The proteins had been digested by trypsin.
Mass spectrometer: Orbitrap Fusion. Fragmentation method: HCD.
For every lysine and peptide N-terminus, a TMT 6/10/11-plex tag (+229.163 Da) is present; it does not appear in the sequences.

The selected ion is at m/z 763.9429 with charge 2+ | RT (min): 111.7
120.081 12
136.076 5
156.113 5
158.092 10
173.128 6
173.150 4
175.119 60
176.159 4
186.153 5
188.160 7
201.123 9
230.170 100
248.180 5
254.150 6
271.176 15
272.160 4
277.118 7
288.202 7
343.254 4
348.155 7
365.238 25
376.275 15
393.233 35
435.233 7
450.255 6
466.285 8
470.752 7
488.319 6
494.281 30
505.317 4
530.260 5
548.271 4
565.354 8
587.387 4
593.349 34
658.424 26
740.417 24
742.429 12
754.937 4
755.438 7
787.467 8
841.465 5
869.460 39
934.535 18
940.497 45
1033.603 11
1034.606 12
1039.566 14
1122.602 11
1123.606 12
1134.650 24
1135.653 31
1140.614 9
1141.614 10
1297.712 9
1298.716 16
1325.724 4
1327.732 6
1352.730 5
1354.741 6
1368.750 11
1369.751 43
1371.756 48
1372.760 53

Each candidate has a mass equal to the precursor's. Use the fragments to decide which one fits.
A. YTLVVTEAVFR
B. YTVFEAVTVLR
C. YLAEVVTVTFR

B fits best. The b and y ions that match come to 5 for A, 17 for B and 3 for C.

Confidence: 99%
Fragment assignments: imm F at 120.081, imm Y at 136.076, y1-NH3 at 158.092, int(TV-CO) at 173.128, y1 at 175.119, int(TV) at 201.123, whole tag at 230.170, int(AVT-H2O) at 254.150, y2-NH3 at 271.176, int(AVT) at 272.160, int(FE) at 277.118, y2 at 288.202, int(FEA) at 348.155, a1 at 365.238, b1 at 393.233, a2 at 466.285, y4 at 488.319, b2 at 494.281, a3 at 565.354, y5 at 587.387, b3 at 593.349, y6 at 658.424, b4 at 740.417, p-H2O 2+ at 754.937, p-H2O 2+ iso1 at 755.438, y7 at 787.467, a5 at 841.465, b5 at 869.460, y8 at 934.535, b6 at 940.497, y9 at 1033.603, y9 iso1 at 1034.606, b7 at 1039.566, b8-H2O at 1122.602, b8-H2O iso1 at 1123.606, y10 at 1134.650, y10 iso1 at 1135.653, b8 at 1140.614, b8 iso1 at 1141.614